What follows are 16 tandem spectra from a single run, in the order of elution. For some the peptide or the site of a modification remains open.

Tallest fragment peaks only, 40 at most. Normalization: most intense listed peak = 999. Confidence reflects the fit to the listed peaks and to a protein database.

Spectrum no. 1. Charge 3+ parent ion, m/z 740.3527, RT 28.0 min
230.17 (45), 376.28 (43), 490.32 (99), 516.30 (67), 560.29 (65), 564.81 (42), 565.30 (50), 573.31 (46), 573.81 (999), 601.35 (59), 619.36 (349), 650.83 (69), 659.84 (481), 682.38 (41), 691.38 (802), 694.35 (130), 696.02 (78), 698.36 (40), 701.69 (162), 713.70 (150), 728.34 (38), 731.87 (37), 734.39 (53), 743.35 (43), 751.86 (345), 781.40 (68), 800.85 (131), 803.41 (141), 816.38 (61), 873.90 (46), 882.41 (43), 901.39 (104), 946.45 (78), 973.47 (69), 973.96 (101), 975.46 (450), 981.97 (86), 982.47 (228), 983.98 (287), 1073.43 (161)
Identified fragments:
mz,ion
230.17,tag ion
376.28,y1
490.32,y2
516.30,b5++
560.29,b3
564.81,b6-H2O++
565.30,b6-NH3++
573.81,b6++
601.35,y3-H2O
619.36,y3
650.83,b8-H2O++
659.84,b8++
694.35,b9-H3PO4++
734.39,y4
751.86,b10-H3PO4++
781.40,y10-H3PO4++
800.85,b10++
803.41,y5-H3PO4
816.38,b11-H3PO4++
901.39,y5
975.46,y7-H3PO4
1073.43,y7
Sequences that fit:
1. [+229.1629]-SNENK[+229.1629]N[+0.9840]GDS[+79.9663]DENK[+229.1629] (fairly high)
Matched intensity: 63%

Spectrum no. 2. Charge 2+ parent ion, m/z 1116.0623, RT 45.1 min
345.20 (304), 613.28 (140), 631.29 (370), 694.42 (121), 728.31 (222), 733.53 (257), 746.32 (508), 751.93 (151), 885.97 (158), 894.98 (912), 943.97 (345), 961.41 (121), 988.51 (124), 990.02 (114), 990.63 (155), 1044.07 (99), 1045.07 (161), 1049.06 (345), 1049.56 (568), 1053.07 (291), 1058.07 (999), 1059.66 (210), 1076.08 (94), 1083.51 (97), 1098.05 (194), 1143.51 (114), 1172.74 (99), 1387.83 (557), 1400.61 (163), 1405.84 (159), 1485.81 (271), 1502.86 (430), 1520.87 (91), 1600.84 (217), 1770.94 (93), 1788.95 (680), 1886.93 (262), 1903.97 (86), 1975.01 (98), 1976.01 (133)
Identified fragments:
mz,ion
345.20,b1
613.28,b4-H2O
631.29,b4
694.42,y8-H3PO4++
728.31,b5-H2O
733.53,y2
746.32,b5
751.93,y9-H3PO4++
894.98,y12-H3PO4++
943.97,y12++
990.63,y4
1059.66,y5-H2O
1143.51,b9-H3PO4
1172.74,y6-H2O
1387.83,y8-H3PO4
1400.61,b11-H3PO4
1485.81,y8
1502.86,y9-H3PO4
1600.84,y9
1788.95,y12-H3PO4
1886.93,y12
Sequences that fit:
1. [+229.1629]-N[+0.9840]GNDDT[+79.9663]NLSQEK[+229.1629]K[+229.1629] (low)

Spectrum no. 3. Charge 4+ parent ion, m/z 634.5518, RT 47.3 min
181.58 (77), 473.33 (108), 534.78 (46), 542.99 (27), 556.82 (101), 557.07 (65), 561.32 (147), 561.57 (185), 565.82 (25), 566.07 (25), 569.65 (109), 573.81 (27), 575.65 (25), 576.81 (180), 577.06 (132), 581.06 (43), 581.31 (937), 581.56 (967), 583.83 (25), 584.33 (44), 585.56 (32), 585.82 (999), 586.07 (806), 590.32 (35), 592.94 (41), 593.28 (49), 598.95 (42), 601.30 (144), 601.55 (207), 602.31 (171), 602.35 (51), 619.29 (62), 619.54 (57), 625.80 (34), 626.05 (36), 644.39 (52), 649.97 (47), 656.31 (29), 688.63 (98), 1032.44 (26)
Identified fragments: -
Sequences that fit: unidentified

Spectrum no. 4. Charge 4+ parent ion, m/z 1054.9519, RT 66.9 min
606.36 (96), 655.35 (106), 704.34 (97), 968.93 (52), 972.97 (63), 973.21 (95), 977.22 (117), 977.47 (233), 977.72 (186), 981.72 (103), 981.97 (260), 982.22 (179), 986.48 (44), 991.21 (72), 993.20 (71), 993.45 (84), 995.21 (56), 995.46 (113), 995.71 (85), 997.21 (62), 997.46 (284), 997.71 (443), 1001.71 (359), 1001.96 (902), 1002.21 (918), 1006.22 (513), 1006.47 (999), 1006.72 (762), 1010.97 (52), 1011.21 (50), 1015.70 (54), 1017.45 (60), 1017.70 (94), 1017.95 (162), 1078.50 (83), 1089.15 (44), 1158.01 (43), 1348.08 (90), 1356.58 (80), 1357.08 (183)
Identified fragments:
mz,ion
655.35,y7-H3PO4++
704.34,y7++
1010.97,y13-H3PO4++
1078.50,b7
1356.58,b21-H3PO4++
1357.08,b21-H3PO4++ iso1
Sequences that fit:
1. [+229.1629]-DNYNINDTNNNNYHYTNNNTS[+79.9663]PK[+229.1629]S[+79.9663]S[+79.9663]NEK[+229.1629] (very low)

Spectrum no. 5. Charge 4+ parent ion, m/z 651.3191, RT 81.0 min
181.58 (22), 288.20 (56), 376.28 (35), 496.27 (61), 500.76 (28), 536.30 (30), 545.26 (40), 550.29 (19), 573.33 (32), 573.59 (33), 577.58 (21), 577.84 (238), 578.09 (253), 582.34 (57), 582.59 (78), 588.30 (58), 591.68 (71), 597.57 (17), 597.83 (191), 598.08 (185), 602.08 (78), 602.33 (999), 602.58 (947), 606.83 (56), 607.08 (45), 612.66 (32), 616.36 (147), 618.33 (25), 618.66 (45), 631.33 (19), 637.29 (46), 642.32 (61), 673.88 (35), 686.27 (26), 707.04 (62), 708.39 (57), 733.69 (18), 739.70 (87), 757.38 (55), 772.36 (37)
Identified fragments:
mz,ion
288.20,y2
496.27,b5-H3PO4++
545.26,b5++
616.36,y8++
637.29,b7-H3PO4++
642.32,y5-H2O
673.88,y9++
686.27,b7++
708.39,y10-H3PO4++
757.38,y10++
772.36,b13+++
Sequences that fit:
1. [+229.1629]-PGS[+79.9663]T[+79.9663]K[+229.1629]S[+79.9663]DTK[+229.1629]LENEIR (low)

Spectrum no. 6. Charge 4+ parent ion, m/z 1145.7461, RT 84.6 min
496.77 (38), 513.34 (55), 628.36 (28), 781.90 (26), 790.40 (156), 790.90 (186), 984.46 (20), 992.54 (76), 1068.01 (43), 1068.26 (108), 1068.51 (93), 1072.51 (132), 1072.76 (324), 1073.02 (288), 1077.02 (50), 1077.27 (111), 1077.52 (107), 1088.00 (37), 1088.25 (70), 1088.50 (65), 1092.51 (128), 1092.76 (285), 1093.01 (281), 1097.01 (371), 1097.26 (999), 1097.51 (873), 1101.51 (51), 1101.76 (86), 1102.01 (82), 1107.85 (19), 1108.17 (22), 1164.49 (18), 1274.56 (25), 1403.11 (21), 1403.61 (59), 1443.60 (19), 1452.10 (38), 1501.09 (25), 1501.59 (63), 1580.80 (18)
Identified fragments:
mz,ion
496.77,b6++
513.34,y2
628.36,y3
790.40,y12++
790.90,y12++ iso1
992.54,b6
1274.56,b8
1403.61,b9
1452.10,b20-H3PO4++
1501.09,b20++
1501.59,b20++ iso1
Sequences that fit:
1. [+229.1629]-RTNIYDS[+79.9663]DEES[+79.9663]ESS[+79.9663]EETSK[+229.1629]DPYSSGPYTVDHK[+229.1629] (very low)
2. [+229.1629]-RTNIYDS[+79.9663]DEES[+79.9663]ESSEETS[+79.9663]K[+229.1629]DPYSSGPYTVDHK[+229.1629] (very low)
3. [+229.1629]-RTNIYDS[+79.9663]DEES[+79.9663]ES[+79.9663]SEETSK[+229.1629]DPYSSGPYTVDHK[+229.1629] (very low)
4. [+229.1629]-RTNIYDS[+79.9663]DEESES[+79.9663]S[+79.9663]EETSK[+229.1629]DPYSSGPYTVDHK[+229.1629] (very low)
Localization is not certain.

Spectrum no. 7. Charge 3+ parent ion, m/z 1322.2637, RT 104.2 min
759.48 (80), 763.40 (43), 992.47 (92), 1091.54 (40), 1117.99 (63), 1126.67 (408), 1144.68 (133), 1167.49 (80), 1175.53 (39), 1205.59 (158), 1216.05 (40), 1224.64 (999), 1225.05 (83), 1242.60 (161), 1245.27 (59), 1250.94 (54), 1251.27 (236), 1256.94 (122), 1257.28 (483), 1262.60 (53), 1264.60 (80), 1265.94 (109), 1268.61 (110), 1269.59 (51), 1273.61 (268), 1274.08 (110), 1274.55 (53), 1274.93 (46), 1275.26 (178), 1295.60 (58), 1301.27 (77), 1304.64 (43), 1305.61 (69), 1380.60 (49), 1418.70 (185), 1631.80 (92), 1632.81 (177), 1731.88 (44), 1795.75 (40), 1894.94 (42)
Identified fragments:
mz,ion
759.48,b3
763.40,y4
992.47,y6
1091.54,y7
1205.59,y8
1418.70,y10
1631.80,y12
1632.81,y12 iso1
Sequences that fit:
1. [+229.1629]-K[+229.1629]GDNTS[+79.9663]LS[+79.9663]DM[+15.9949]EEEYVNVNVNVNDEEEK[+229.1629] isolated at M+1 (very low)
2. [+229.1629]-K[+229.1629]GDNT[+79.9663]SLS[+79.9663]DM[+15.9949]EEEYVNVNVNVNDEEEK[+229.1629] isolated at M+1 (very low)
3. [+229.1629]-K[+229.1629]GDNT[+79.9663]S[+79.9663]LSDM[+15.9949]EEEYVNVNVNVNDEEEK[+229.1629] isolated at M+1 (very low)
Localization is not certain.

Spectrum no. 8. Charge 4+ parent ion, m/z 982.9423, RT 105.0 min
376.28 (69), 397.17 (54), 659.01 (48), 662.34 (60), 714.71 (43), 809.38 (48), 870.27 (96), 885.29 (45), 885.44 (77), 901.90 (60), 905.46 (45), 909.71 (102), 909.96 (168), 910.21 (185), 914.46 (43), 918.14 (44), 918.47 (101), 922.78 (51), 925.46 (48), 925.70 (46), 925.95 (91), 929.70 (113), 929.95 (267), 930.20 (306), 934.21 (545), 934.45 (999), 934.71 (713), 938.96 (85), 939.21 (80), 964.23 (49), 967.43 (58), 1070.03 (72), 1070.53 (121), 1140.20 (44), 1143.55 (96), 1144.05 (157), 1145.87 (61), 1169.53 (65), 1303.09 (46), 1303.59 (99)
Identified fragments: -
Sequences that fit: none found

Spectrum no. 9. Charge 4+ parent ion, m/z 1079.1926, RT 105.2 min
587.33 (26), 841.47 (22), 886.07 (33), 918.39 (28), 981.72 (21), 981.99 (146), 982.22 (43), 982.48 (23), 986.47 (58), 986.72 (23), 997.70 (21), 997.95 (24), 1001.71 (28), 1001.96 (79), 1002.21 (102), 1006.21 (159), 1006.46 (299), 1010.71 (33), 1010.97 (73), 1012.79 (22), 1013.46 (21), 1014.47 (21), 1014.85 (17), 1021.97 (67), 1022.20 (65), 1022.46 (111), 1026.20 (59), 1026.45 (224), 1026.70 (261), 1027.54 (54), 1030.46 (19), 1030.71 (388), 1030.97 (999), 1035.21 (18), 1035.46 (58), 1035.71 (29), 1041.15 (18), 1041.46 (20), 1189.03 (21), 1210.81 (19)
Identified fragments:
mz,ion
587.33,b3
841.47,y5
986.47,b6
Sequences that fit:
1. [+229.1629]-EIDHFDLS[+79.9663]TDS[+79.9663]RNQNS[+79.9663]NNMNS[+79.9663]NNYIHDVNK[+229.1629] (very low)
2. [+229.1629]-EIDHFDLS[+79.9663]T[+79.9663]DSRNQNS[+79.9663]NNMNS[+79.9663]NNYIHDVNK[+229.1629] (very low)
3. [+229.1629]-EIDHFDLS[+79.9663]T[+79.9663]DS[+79.9663]RNQNSNNMNS[+79.9663]NNYIHDVNK[+229.1629] (very low)
4. [+229.1629]-EIDHFDLS[+79.9663]TDSRNQNS[+79.9663]NNMNS[+79.9663]NNY[+79.9663]IHDVNK[+229.1629] (very low)
Localization is not certain.

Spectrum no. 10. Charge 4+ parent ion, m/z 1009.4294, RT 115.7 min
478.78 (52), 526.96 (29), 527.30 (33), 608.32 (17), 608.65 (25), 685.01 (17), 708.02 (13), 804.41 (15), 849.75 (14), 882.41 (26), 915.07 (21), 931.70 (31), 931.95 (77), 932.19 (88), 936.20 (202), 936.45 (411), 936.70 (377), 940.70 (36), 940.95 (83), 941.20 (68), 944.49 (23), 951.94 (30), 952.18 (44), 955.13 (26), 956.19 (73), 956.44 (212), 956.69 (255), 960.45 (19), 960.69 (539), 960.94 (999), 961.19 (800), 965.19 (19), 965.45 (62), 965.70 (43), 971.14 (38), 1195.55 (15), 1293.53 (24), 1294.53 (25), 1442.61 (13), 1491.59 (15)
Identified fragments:
mz,ion
478.78,y5++
526.96,y10+++
527.30,y6-H2O++
608.32,y12+++
608.65,y12+++ iso1
804.41,b5-H3PO4
1195.55,b8-H3PO4
1293.53,b8
1294.53,b8 iso1
Sequences that fit:
1. [+229.1629]-DLYNS[+79.9663]FEDLNES[+79.9663]S[+79.9663]NDEDTLRHDNYFRK[+229.1629] (very low)
2. [+229.1629]-DLYNS[+79.9663]FEDLNES[+79.9663]SNDEDT[+79.9663]LRHDNYFRK[+229.1629] (very low)
3. [+229.1629]-DLYNS[+79.9663]FEDLNESS[+79.9663]NDEDT[+79.9663]LRHDNYFRK[+229.1629] (very low)
Localization is not certain.

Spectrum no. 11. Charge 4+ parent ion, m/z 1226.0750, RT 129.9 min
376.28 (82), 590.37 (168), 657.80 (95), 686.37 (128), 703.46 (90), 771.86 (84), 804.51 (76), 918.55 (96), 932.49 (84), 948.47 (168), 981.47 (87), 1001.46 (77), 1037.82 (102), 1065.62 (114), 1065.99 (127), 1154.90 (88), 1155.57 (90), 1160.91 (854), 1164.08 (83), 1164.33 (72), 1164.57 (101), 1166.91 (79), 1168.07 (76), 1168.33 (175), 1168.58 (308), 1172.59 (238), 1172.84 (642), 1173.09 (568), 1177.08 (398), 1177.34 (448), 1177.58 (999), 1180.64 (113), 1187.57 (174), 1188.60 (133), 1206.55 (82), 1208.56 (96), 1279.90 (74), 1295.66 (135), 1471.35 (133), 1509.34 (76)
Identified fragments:
mz,ion
376.28,y1
590.37,y3
657.80,b9++
686.37,b4
703.46,y4
771.86,b11++
804.51,y5
918.55,y6
948.47,b6
1065.62,y7
1180.64,y8
Sequences that fit:
1. [+229.1629]-NNLDFDNHDVEQTTQELS[+79.9663]DVK[+229.1629]ES[+79.9663]SQIDDFNTIVDK[+229.1629] isolated at M+1 (very low)
2. [+229.1629]-NNLDFDNHDVEQTTQELS[+79.9663]DVK[+229.1629]ESS[+79.9663]QIDDFNTIVDK[+229.1629] isolated at M+1 (very low)
3. [+229.1629]-NNLDFDNHDVEQTTQELSDVK[+229.1629]ES[+79.9663]S[+79.9663]QIDDFNTIVDK[+229.1629] isolated at M+1 (very low)
4. [+229.1629]-NNLDFDNHDVEQT[+79.9663]TQELSDVK[+229.1629]ES[+79.9663]SQIDDFNTIVDK[+229.1629] isolated at M+1 (very low)
Localization is not certain.

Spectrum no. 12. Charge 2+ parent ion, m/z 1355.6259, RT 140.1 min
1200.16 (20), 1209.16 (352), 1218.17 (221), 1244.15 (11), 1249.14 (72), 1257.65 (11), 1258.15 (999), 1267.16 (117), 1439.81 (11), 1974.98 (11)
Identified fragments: -
Sequences that fit:
1. [+229.1629]-S[+79.9663]IES[+79.9663]VAS[+79.9663]ENFEEWK[+229.1629]K[+229.1629] (low)

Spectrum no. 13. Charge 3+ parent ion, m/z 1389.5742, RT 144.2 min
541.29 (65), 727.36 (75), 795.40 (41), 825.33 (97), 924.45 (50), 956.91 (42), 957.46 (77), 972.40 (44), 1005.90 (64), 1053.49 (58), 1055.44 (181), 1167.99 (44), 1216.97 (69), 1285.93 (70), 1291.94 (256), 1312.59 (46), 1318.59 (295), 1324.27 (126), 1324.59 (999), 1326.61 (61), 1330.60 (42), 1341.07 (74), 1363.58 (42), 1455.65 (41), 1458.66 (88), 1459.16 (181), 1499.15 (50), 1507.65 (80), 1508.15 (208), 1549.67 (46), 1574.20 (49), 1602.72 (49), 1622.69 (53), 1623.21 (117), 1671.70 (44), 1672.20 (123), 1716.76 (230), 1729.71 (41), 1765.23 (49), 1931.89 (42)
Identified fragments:
mz,ion
541.29,b3-H3PO4
727.36,b5-H3PO4
795.40,y4
825.33,b5
924.45,y5
972.40,b6
1005.90,b14-H3PO4++
1053.49,y6
1055.44,b7-H3PO4
1216.97,b17-H2O++
1326.61,y8
1455.65,y9
1458.66,y21-H3PO4++
1459.16,y21-H3PO4++ iso1
1499.15,y21-NH3++
1507.65,y21++
1508.15,y21++ iso1
1602.72,y10
1622.69,y23-H3PO4++
1623.21,y23-H3PO4++ iso1
1671.70,y23++
1672.20,y23++ iso1
1716.76,y11
Sequences that fit:
1. [+229.1629]-NNT[+79.9663]ADFT[+79.9663]PQRYDT[+79.9663]DQTINFEC[+57.0215]IEEMC[+57.0215]QK[+229.1629] (medium)
2. [+229.1629]-NNT[+79.9663]ADFT[+79.9663]PQRY[+79.9663]DTDQTINFEC[+57.0215]IEEMC[+57.0215]QK[+229.1629] (very low)
Localization is not certain.

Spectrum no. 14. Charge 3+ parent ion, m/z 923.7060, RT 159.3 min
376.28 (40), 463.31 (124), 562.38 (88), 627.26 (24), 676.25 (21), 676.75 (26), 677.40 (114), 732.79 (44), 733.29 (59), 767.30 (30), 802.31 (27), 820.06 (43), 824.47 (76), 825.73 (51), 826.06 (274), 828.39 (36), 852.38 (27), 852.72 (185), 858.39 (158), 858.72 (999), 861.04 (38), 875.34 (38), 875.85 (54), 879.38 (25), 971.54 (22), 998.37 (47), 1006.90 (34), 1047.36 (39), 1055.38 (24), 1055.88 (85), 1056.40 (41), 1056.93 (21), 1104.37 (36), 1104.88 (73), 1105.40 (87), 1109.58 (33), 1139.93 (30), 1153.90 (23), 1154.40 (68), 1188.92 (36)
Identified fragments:
mz,ion
376.28,y1
463.31,y2
562.38,y3
627.26,b8-H3PO4++
676.25,b8++
676.75,b8++ iso1
677.40,y4
732.79,b9++
733.29,b9++ iso1
767.30,b10-H3PO4++
824.47,y5
971.54,y6
1055.38,b14-H3PO4++
1104.37,b14++
1153.90,b15++
Sequences that fit:
1. [+229.1629]-YTYC[+57.0215]S[+79.9663]DHDIS[+79.9663]S[+79.9663]FFDVSK[+229.1629] (medium)
2. [+229.1629]-YT[+79.9663]YC[+57.0215]SDHDIS[+79.9663]S[+79.9663]FFDVSK[+229.1629] (very low)
Localization is not certain.

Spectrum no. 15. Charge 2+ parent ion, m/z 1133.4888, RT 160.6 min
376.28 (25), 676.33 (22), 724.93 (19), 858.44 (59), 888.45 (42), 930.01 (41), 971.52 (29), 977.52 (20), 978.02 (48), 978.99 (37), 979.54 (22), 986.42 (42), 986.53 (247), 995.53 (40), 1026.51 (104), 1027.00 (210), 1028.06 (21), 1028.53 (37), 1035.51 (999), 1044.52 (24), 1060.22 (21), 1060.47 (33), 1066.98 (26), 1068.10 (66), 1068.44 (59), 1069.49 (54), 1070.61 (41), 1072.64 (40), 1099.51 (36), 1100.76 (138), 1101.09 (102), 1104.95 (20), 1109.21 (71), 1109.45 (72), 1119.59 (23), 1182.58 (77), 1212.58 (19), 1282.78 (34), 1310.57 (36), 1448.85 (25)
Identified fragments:
mz,ion
376.28,y1
676.33,b4
858.44,b6-H3PO4
971.52,b7-H3PO4
986.42,y6-H3PO4
1069.49,b7
1099.51,y7-H3PO4
1182.58,b8
1212.58,y8-H3PO4
1310.57,y8
Sequences that fit:
1. [+229.1629]-NSNMS[+79.9663]LLLS[+79.9663]S[+79.9663]MENK[+229.1629] (fairly high)
Matched intensity: 13% | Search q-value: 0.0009

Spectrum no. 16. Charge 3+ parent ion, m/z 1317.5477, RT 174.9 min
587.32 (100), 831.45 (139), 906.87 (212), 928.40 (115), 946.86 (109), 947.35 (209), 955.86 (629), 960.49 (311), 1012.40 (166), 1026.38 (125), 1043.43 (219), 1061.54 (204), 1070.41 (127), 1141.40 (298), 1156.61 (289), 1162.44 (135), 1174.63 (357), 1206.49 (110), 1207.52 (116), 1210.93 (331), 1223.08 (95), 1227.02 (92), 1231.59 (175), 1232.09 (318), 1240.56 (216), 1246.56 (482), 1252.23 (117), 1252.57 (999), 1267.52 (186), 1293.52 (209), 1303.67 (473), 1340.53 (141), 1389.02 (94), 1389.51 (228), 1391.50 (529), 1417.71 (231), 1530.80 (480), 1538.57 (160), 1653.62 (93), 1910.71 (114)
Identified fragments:
mz,ion
587.32,b3
831.45,b5
928.40,y6-H3PO4
946.86,y14-H3PO4++
960.49,b6
1026.38,y6
1043.43,y7-H3PO4
1061.54,b7
1141.40,y7
1156.61,b8-H2O
1174.63,b8
1206.49,y8-H3PO4
1210.93,y18++
1293.52,y9-H3PO4
1303.67,b9
1389.02,y21++
1391.50,y9
1417.71,b10
1530.80,b11
1538.57,y10
Sequences that fit:
1. [+229.1629]-EVELMETIENLSDDIGS[+79.9663]NNFSYDSNDS[+79.9663]S[+79.9663]K[+229.1629] (very low)
2. [+229.1629]-EVELMETIENLS[+79.9663]DDIGSNNFSYDSNDS[+79.9663]S[+79.9663]K[+229.1629] (very low)
3. [+229.1629]-EVELMETIENLSDDIGS[+79.9663]NNFSYDS[+79.9663]NDSS[+79.9663]K[+229.1629] (very low)
4. [+229.1629]-EVELMETIENLSDDIGS[+79.9663]NNFSYDS[+79.9663]NDS[+79.9663]SK[+229.1629] (very low)
Localization is not certain.

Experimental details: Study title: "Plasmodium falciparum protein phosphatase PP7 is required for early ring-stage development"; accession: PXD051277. Species sampled: Plasmodium falciparum 3D7. Experimental condition: strain: 3D7 DiCre PP7-HA:loxP; material: schizonts (saponin-lysed parasite pellet); medium: RPMI 1640 with Albumax II in human erythrocytes; extract: SMOAC phosphopeptide enrichment, basic reversed-phase fractionation; tmt channels: vehicle (DMSO) vs rapamycin-induced PP7 disruption, 5 each; fraction: fraction 4. Cleaved with trypsin. Instrument used: Orbitrap Eclipse. Fragmentation used: CID.